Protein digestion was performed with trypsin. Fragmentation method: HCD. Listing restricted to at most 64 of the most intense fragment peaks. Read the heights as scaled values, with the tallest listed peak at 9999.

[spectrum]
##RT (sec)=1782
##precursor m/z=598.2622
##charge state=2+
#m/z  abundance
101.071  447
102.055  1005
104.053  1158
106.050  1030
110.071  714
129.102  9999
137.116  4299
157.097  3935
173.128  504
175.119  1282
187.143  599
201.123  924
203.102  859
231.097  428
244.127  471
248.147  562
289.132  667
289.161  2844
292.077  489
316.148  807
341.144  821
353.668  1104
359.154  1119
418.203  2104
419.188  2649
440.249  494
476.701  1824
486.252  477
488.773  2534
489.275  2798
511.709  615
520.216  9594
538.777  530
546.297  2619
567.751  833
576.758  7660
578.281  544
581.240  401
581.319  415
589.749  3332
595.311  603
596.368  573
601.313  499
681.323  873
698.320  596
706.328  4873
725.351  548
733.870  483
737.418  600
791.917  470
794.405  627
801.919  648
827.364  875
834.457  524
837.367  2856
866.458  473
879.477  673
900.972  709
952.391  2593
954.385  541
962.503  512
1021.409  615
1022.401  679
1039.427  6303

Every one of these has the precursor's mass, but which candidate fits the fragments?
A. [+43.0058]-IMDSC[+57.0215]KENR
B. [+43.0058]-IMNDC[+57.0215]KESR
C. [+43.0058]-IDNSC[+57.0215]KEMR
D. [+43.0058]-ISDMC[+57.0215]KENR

D, namely [+43.0058]-ISDMC[+57.0215]KENR. The counts of b and y ions that match are 10 for A, 5 for B, 5 for C and 16 for D.

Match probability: 99%
Ions assigned: 102.055 (imm. E), 104.053 (imm. M), 129.102 (a1), 157.097 (b1), 175.119 (y1), 244.127 (b2), 289.132 (int C[+57.0215]K), 289.161 (y2), 292.077 (int MC[+57.0215]), 341.144 (b3-H2O), 353.668 (y5^2), 359.154 (b3), 418.203 (y3), 419.188 (y6^2), 476.701 (y7^2), 511.709 (y8-NH3^2), 520.216 (y8^2), 546.297 (y4), 589.749 (p-NH3^2), 706.328 (y5), 837.367 (y6), 952.391 (y7), 1021.409 (b8), 1022.401 (y8-NH3), 1039.427 (y8)